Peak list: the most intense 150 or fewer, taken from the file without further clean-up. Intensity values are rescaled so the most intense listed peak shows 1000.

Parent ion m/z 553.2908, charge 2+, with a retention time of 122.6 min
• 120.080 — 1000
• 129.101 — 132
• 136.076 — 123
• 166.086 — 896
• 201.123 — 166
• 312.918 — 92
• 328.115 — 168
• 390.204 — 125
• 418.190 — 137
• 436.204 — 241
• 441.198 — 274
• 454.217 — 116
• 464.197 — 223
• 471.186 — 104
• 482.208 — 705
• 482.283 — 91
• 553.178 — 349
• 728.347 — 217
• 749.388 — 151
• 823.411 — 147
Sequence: LSVTPDDLVF (confidence 90%)
Mods: none; Chemical formula: C51H80N10O17; Share of listed intensity explained: 53%; Bond coverage: 3 of 9; Order not shown by the fragments: L1-S2, V3-D7, L8-V9
Fragment assignments:
120.080,immonium F
166.086,y1
441.198,int PDDL
728.347,b7
328.115,int PDD
201.123,b2
823.411,b8-H2O

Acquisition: The sample derives from Cricetulus griseus. Sample details: strain: CHO-K1 (monoclonal antibody producing); material: cells; medium: SFM-II; treatment: temperature shift to 31 °C. Protease: trypsin. Note that the data were acquired on Orbitrap Eclipse with HCD fragmentation.